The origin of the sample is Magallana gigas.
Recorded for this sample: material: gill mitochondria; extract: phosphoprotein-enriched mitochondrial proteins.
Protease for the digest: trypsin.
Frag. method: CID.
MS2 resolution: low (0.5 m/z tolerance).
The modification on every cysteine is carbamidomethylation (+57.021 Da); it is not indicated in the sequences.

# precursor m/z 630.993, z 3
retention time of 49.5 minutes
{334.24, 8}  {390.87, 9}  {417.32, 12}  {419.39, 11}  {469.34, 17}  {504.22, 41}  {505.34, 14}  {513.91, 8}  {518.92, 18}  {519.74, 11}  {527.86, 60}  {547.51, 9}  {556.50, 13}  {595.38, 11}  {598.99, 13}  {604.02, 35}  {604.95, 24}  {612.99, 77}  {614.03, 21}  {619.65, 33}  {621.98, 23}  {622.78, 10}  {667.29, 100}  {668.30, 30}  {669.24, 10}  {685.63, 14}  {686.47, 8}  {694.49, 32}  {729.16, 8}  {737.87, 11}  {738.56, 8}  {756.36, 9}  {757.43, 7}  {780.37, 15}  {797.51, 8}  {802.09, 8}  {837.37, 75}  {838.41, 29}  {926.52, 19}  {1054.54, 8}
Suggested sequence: GLKPENTTNVGIYSQNR, 90%
PTMs: none; Neutral mass: 1889.957 Da
Annotation: y5++ (334.24) | y6++ (390.87) | y3 (417.32) | y7++ (419.39) | y4 (504.22) | y4 13C (505.34) | b10-H2O++ (518.92) | b10++ (527.86) | b11++ (556.50) | b12-H2O++ (604.02) | b12++ (612.99) | y5 (667.29) | y5 13C (668.30) | b13++ (694.49) | b14++ (737.87) | y6 (780.37) | b15++ (802.09) | y7 (837.37) | y7 13C (838.41) | b10 (1054.54)